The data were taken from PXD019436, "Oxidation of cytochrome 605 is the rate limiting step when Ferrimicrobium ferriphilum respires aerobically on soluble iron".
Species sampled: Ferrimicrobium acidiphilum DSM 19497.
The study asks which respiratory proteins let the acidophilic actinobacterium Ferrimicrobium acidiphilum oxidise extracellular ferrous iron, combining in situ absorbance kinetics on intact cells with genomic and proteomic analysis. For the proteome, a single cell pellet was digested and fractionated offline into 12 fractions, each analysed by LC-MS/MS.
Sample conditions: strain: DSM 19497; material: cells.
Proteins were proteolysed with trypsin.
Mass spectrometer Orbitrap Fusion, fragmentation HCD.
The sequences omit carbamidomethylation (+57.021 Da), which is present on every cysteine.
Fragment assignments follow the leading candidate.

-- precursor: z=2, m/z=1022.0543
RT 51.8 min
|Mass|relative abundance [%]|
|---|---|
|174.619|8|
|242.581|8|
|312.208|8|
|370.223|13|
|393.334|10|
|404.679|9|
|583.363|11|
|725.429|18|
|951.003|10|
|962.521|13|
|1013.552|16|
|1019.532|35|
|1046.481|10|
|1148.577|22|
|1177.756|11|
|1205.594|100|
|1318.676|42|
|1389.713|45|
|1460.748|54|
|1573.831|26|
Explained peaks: 962.521 -> y8+ | 1019.532 -> y9+ +G | 1148.577 -> y10+ +E | 1205.594 -> y11+ +G | 1318.676 -> y12+ +L | 1389.713 -> y13+ +A | 1460.748 -> y14+ +A | 1573.831 -> y15+ +L | 583.363 -> b5+ | 725.429 -> b7+ +AA | 1013.552 -> precursor-NH3++
Candidate peptides:
  WIGLLAALGEGAW(diox)SANLLR | 35%
Observed mass: 2042.094 Da